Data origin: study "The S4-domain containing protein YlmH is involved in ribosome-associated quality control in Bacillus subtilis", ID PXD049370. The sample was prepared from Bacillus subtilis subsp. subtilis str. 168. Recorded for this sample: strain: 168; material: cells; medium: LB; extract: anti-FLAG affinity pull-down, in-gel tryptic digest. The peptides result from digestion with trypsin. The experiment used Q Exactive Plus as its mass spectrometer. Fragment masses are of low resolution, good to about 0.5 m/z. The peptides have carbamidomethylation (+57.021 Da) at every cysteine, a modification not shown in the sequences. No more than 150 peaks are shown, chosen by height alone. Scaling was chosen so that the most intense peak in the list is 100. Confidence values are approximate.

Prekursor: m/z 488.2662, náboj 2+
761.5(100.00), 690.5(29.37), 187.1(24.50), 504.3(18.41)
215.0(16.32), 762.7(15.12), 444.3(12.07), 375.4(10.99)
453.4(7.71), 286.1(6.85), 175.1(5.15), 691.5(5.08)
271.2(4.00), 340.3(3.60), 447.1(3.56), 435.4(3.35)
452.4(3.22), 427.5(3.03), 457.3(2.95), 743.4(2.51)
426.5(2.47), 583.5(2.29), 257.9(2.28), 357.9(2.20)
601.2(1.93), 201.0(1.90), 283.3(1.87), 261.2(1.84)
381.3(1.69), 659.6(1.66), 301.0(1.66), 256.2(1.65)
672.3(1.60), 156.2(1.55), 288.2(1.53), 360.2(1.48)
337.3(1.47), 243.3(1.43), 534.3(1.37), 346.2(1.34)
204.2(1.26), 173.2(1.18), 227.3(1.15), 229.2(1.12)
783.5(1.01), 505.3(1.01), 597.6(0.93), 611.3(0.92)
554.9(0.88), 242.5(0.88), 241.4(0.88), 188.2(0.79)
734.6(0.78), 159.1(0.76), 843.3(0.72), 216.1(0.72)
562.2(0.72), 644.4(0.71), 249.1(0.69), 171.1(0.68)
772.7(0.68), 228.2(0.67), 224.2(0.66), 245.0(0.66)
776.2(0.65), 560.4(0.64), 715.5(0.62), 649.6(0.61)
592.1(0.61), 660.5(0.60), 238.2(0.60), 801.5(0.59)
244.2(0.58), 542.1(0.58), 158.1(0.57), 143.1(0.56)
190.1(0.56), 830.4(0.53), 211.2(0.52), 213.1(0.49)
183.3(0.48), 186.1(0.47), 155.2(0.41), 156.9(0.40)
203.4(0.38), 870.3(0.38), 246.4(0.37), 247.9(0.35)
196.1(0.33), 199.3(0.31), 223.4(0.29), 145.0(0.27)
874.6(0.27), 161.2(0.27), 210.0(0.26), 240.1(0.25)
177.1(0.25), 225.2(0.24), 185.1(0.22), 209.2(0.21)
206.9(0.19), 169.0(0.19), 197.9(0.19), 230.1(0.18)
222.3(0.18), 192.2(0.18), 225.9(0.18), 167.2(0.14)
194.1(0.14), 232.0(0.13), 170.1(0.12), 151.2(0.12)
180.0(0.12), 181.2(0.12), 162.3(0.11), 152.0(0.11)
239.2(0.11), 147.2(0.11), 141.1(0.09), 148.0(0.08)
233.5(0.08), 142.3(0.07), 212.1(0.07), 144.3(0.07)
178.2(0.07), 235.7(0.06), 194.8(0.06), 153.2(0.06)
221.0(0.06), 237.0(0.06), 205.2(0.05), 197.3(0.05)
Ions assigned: 761.5 = y6, 690.5 = y5, 187.1 = a2, 504.3 = y4, 215.0 = b2, 762.7 = y6+i, 444.3 = a4, 375.4 = y3, 286.1 = b3, 175.1 = y1, 691.5 = y5+i, 743.4 = y6-H2O, 583.5 = b5-H2O, 505.3 = y4+i
Match: TLAWETVR
Conf.: secure
Modified residues: none | Precursor mass error: -0.7 ppm | Explained intensity: 71% | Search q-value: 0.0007 | Protein's organism: Bacillus subtilis | Observed mass: 974.518 Da | Order taken from the database: T1-L2, T6-V7